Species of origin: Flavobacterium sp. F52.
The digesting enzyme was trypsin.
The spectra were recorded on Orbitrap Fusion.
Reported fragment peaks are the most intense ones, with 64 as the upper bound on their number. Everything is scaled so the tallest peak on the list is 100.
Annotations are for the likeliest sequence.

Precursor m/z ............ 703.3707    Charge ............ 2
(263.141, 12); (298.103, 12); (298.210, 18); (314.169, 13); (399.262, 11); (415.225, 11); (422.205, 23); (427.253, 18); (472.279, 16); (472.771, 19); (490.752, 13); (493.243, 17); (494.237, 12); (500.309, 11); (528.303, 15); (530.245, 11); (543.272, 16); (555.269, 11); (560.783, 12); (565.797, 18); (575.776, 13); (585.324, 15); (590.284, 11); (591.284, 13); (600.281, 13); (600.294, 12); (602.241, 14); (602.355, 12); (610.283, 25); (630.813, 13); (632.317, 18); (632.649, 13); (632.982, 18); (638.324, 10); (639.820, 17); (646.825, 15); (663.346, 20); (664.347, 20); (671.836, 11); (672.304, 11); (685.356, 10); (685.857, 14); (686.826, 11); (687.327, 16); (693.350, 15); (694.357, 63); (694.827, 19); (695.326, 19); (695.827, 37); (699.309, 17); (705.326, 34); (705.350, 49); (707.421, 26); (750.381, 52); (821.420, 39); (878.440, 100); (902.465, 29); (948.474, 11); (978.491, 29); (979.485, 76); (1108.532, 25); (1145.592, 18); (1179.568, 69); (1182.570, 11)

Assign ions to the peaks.
b3 = 298.210; internal-IAE = 314.169; a4 = 399.262; y4 = 422.205; b4 = 427.253; y5 = 493.243; a5 = 500.309; b5 = 528.303; b6 = 585.324; y13++ = 590.284; y14-NH3++ = 638.324; y14++ = 646.825; y7 = 663.346; parent-H2O++ = 694.357; y8 = 750.381; y9 = 821.420; y10 = 878.440; y11 = 979.485; y12 = 1108.532; y13 = 1179.568

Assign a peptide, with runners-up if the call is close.
IIAETGASGIASMGK (99%)

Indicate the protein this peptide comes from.
Yqey-like protein (BB050_00801, A0AAC9CZZ6, Flavobacterium anhuiense), residues 108 to 122; the same sequence is also encoded elsewhere (other genes: 1).

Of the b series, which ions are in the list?
b3, b4, b5 and b6.

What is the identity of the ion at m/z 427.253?
m/z 427.253 is assigned as b4, that is, the first 4 residues (IIAE), charge 1+.